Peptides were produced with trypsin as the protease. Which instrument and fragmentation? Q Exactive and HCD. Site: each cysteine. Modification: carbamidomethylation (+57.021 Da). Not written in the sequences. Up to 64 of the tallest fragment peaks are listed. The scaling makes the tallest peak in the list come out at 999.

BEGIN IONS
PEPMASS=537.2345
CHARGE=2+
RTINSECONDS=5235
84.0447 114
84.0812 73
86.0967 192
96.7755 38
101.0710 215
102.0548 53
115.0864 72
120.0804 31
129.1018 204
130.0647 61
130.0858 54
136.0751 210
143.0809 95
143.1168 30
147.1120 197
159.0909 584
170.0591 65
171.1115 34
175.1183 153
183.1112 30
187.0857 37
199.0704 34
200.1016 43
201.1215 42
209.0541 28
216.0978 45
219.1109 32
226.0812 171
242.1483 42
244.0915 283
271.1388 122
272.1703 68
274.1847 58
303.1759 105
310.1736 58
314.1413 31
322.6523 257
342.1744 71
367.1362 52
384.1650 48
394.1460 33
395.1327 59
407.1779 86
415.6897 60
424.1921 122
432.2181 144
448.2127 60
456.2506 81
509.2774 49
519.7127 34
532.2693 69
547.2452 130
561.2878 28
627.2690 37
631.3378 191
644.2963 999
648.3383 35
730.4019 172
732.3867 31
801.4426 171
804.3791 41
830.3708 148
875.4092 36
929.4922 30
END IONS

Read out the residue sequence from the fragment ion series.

At charge 2+, a precursor m/z of 537.2345 gives a neutral mass of 1072.454 Da.

The y-ion series, read from the C-terminus, with a start of 19.018 (water plus a proton):
y1 175.1183: +156.1005 = R
y2 303.1759: +128.0576 = Q
y3 432.2181: +129.0422 = E
y4 547.2452: +115.0271 = D
y5 644.2963: +97.0511 = P
y6 830.3708: +186.0745 = W
Delta mass, final y ion to intact peptide (MH+): 243.09 = maybe D + Q, or E + N, or G + W; order not shown

These steps get as far as (243.09 Da)WPDEQR, leaving the gaps open.

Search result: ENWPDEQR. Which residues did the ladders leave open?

EN accounts for the 243.09 gap (calc. 243.086).
The whole peptide comes to 1072.457 Da, against 1072.454 measured.

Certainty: 99%
Marked peaks: 644.2963 = y5, 159.0909 = immonium W, 244.0915 = b2, 322.6523 = y5²⁺, 101.0710 = immonium Q, 226.0812 = b2-H2O, 175.1183 = y1, 830.3708 = y6, 432.2181 = y3, 547.2452 = y4, 84.0447 = immonium E-H2O, 303.1759 = y2, 407.1779 = y6-NH3²⁺, 415.6897 = y6²⁺, 102.0548 = a1, 216.0978 = a2, 627.2690 = y5-NH3, 314.1413 = y5-NH3²⁺